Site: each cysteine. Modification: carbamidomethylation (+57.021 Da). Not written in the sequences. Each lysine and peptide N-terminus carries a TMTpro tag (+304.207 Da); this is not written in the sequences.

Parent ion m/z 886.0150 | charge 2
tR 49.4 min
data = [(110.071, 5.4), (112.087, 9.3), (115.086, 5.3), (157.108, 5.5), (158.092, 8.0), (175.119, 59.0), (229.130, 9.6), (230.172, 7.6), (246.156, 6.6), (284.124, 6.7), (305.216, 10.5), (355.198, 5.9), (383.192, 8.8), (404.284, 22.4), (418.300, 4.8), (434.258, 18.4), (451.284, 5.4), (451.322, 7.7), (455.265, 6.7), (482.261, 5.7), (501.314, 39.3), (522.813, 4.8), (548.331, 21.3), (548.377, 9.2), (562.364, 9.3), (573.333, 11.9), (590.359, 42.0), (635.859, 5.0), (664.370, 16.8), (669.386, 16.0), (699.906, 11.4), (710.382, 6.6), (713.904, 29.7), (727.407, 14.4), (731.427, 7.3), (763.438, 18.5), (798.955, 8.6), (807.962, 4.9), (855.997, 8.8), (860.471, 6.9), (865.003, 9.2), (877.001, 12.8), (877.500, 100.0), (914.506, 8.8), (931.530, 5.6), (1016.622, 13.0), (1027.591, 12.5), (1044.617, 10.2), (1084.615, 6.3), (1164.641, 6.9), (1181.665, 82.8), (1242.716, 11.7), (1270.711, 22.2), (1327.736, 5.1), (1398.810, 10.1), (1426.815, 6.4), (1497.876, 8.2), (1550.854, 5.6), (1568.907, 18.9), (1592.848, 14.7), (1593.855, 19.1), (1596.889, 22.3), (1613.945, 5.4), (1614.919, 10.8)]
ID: ERPPFIPEGVVAR
Match probability: 99%
Formula: C75[13C]7H132N20[15N]2O21
Matched intensity: 79%
From protein: GTP-binding protein 4 (GTPBP4, Q9BZE4)
Residues: 372-384
Observed mass: 1770.015 Da
Order not shown by the fragments: P4-F5, P7-E8
Peak assignments: [(112.087, "immonium R-NH3"), (157.108, "y1-H2O"), (158.092, "y1-NH3"), (175.119, "y1"), (229.130, "y2-NH3"), (246.156, "y2"), (284.124, "internal PEG"), (305.216, "intact tag"), (355.198, "y7-H2O(2+)"), (383.192, "internal PEGV"), (434.258, "b1"), (455.265, "internal PPFI"), (482.261, "internal PEGVV"), (501.314, "y5"), (522.813, "b6(2+)"), (562.364, "a2"), (573.333, "b2-NH3"), (590.359, "b2"), (635.859, "b8(2+)"), (664.370, "b9(2+)"), (669.386, "y12(2+)"), (710.382, "y7-NH3"), (713.904, "b10(2+)"), (727.407, "y7"), (763.438, "b11(2+)"), (798.955, "b12(2+)"), (877.001, "prec-H2O(2+)"), (877.500, "prec-NH3(2+)"), (914.506, "b5-NH3"), (931.530, "b5"), (1016.622, "a6"), (1027.591, "b6-NH3"), (1044.617, "b6"), (1084.615, "y10"), (1164.641, "y11-NH3"), (1181.665, "y11"), (1242.716, "a8"), (1270.711, "b8"), (1327.736, "b9"), (1398.810, "a10"), (1426.815, "b10"), (1568.907, "a12"), (1596.889, "b12")]

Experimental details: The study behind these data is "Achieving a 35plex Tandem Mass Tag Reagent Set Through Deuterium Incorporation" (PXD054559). Sampled organism(s): Homo sapiens. The sample: material: cells. The protein sample was treated with trypsin for digestion. Frag. method: HCD.